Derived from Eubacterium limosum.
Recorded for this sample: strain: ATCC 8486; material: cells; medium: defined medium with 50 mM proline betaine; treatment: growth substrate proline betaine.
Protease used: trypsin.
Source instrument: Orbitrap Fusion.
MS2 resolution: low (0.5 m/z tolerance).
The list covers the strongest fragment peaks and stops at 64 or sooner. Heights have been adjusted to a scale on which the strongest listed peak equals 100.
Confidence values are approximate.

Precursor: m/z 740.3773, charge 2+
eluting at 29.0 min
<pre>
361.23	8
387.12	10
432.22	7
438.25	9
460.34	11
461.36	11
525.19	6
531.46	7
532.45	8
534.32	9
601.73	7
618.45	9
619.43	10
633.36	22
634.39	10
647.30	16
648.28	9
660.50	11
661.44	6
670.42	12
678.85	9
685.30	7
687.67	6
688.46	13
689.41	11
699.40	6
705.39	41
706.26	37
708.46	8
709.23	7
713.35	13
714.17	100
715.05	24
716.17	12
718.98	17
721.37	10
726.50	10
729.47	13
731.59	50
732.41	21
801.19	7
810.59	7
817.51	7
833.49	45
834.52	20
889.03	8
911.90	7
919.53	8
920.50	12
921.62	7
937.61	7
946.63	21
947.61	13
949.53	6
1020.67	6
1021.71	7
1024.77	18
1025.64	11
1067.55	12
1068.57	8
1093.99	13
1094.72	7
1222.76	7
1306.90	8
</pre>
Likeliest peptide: C(cam)PEFISITATVNK (99%)
Formula: C65H106N16O21S
Theoretical neutral mass: 1478.7439 Da
Cleavages seen: 8 of 12
Observed mass: 1478.740 Da
Order not fixed by the main ion series: S6-I7, T10-K13
Labelled peaks:
387.12 b3
461.36 y4
532.45 y5
534.32 b4
619.43 a5
633.36 y6
634.39 y6 isotope
647.30 b5
660.50 y12 2+
729.47 y7-NH3
731.59 prec-H2O 2+
833.49 y8
834.52 y8 isotope
920.50 a8
946.63 y9
947.61 y9 isotope
1222.76 y11